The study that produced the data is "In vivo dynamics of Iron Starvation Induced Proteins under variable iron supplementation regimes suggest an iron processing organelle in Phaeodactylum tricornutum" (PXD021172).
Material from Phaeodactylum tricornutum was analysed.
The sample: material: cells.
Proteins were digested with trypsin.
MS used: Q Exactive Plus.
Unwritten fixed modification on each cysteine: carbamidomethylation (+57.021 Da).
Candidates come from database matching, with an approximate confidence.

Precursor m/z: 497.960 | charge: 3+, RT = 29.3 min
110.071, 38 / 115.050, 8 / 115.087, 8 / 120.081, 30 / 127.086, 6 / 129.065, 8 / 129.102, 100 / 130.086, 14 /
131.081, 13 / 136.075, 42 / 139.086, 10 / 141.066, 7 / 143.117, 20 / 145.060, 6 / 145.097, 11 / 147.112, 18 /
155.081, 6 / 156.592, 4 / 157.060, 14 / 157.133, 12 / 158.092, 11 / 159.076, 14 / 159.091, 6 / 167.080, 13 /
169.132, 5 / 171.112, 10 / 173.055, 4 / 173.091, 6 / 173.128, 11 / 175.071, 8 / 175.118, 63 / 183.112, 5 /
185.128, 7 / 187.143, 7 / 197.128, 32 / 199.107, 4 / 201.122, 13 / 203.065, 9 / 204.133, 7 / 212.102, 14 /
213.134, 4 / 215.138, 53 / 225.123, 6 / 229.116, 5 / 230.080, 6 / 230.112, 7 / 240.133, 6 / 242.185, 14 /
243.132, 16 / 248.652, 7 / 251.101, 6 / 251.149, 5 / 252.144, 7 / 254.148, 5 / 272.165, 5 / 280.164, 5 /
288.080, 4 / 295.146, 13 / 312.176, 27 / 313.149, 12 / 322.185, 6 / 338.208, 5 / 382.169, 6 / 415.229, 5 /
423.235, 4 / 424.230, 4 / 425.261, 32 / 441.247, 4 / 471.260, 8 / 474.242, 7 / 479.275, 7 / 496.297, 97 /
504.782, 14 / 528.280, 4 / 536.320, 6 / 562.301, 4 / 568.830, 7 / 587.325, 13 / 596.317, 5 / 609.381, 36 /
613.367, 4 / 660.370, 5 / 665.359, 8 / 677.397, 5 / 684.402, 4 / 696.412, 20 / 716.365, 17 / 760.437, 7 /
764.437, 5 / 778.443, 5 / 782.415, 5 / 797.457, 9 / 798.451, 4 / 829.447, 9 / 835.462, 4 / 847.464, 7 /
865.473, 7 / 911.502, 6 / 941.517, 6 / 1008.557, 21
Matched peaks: {"y1 +R": 175.12, "y2 +H": 312.18, "y2++": 156.59, "y3 +L": 425.26, "y3++": 213.13, "y4 +A": 496.30, "y4++": 248.65, "y5 +I": 609.38, "y6 +S": 696.41, "y7 +T": 797.46, "y8 +N": 911.50, "y9 +P": 1008.56, "y9++": 504.78, "y10++ +K": 568.83, "b2 +EL": 243.13, "y1-NH3": 158.09, "y2-NH3": 295.15, "y4-NH3": 479.28, "b2-H2O": 225.12, "b3-H2O": 338.21, "b6-H2O": 677.40, "b7-H2O": 778.44, "b8-H2O": 865.47, "a2": 215.14, "int(IA-CO)": 157.13, "int(SI-CO)": 173.13, "int(SI-H2O)": 183.11, "int(IA)": 185.13, "int(SI)": 201.12, "int(PN)": 212.10, "int(LK)": 242.19, "int(LH)": 251.15, "int(PNT)": 313.15, "int(ALH)": 322.19, "int(KPNT)": 441.25, "H immonium": 110.07}
Top candidate: ELLKPNTSIALHR (confidence 0.99)
Modified residues: none
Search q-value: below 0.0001
Observed mass: 1490.858 Da
Order not shown by the fragments: E1-L2
Further peaks fit a co-eluting peptide: SAAVEVYVR [z=2] - b2 159.08, b3 230.11, y4 536.32, y5 665.36, y7 835.46